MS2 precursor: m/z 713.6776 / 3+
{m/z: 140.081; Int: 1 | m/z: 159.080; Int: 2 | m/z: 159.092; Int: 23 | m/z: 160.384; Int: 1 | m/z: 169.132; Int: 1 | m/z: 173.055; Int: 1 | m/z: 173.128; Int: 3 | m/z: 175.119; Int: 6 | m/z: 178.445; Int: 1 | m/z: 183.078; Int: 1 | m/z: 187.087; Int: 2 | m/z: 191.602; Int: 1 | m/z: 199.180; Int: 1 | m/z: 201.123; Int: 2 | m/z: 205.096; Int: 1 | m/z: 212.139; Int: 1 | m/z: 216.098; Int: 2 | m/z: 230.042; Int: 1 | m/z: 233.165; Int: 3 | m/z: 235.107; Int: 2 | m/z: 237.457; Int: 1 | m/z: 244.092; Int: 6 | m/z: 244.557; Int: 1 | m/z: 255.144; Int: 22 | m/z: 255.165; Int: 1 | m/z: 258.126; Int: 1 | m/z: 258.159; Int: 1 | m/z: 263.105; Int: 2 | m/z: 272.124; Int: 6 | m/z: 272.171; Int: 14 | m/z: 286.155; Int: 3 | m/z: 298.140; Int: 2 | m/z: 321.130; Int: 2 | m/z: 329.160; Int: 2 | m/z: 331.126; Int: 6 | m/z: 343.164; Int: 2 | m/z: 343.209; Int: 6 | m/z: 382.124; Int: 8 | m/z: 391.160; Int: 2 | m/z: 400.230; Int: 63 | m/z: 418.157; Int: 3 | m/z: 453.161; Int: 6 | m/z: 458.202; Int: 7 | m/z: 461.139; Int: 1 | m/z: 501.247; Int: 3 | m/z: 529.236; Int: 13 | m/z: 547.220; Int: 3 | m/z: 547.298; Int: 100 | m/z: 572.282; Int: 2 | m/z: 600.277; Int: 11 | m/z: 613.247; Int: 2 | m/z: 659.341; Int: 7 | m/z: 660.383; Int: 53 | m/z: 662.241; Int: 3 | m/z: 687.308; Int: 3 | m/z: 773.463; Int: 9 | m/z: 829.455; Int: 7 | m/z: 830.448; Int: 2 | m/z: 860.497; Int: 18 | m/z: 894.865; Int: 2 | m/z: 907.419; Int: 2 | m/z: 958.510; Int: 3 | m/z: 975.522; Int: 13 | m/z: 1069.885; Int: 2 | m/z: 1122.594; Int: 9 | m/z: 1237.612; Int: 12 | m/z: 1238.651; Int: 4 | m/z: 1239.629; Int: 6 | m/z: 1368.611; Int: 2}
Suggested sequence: GDVWAASSQDFDSLLFGAPR
Confidence in the match: confident
Lower-ranked matches: none
Modified residues: none
Molecular formula: C96H139N25O31
Monoisotopic mass: 2138.0069 Da
Mass error: +1.9 ppm
Intensity explained: 83%
Bond coverage: 17 of 19
Protein match: Flap endonuclease 1 (fen, R9TAE9)
Position in protein: 164-183
Neutral mass: 2138.011 Da
Residues whose order the peaks leave open: G1-D2, S8-Q9
Annotation: 159.092: imm. W, 173.055: b2, 173.128: int SL-CO, 175.119: y1, 201.123: int SL, 205.096: int FG, 216.098: int SQ, 235.107: int DF-CO, 244.092: int QD, 255.144: y2-NH3, 258.159: int VW-CO, 263.105: int DF, 272.124: b3, 272.171: y2, 286.155: int VW, 329.160: int WAA, 331.126: int SQD, 343.209: y3, 391.160: int QDF, 400.230: y4, 418.157: int SSQD, 458.202: b4, 501.247: a5, 529.236: b5, 547.298: y5, 572.282: a6, 600.277: b6, 660.383: y6, 687.308: b7, 773.463: y7, 860.497: y8, 975.522: y9, 1122.594: y10, 1237.612: y11

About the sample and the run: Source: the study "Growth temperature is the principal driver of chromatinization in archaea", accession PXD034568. Sample conditions: organism: Methanomassiliicoccus luminyensis; strain: DSM 25720; material: cells; extract: whole cell extract; time: 10 days growth. Digestion protease: trypsin. Fragmentation was carried out by HCD, with Q Exactive as the instrument.